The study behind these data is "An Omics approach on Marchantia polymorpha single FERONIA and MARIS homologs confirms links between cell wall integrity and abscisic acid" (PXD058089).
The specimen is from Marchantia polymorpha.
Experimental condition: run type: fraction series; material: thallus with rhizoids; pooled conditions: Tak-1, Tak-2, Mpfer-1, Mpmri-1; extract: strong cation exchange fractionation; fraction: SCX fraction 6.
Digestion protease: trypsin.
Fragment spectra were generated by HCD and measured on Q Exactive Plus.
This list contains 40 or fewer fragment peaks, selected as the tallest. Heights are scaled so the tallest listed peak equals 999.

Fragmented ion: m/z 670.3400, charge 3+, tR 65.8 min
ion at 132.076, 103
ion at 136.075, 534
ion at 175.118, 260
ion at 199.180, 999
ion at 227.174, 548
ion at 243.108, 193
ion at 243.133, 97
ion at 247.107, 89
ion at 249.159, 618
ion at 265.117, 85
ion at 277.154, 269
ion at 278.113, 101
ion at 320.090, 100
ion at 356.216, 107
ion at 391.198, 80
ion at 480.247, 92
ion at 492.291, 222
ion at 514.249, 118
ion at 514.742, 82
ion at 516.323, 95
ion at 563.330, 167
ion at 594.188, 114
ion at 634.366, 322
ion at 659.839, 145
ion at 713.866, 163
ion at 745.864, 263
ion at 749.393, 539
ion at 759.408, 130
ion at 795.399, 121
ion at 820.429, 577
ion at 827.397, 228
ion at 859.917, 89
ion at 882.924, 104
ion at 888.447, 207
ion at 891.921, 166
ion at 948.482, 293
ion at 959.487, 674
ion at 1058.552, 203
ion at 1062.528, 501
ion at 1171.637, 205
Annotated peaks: Imm-Y = 136.08; y1 = 175.12; a2 = 199.18; b2 = 227.17; int(LE) = 243.13; int(GN[Deamidated]M[Oxidation]) = 320.09; b3 = 356.22; y8(2+) = 480.25; y4 = 516.32; y11(2+) = 659.84; y13-64(2+) = 713.87; y13(2+) = 745.86; y6 = 759.41; y14-64(2+) = 795.40; y14(2+) = 827.40; y15-64(2+) = 859.92; y7 = 888.45; y15(2+) = 891.92; y8 = 959.49; y9 = 1058.55; y10 = 1171.64
Best match: LLEYGN[Deamidated]M[Oxidation]LVAEQDNVKR
Confidence: 0.98
Modifications: deamidation on N6 and oxidation on M7
Calculated monoisotopic mass: 2007.9935 Da
Error: +2.3 ppm
Backbone bonds with an ion: 11 of 16
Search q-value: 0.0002
Order taken from the database: G5-N6, Q12-D13, N14-K16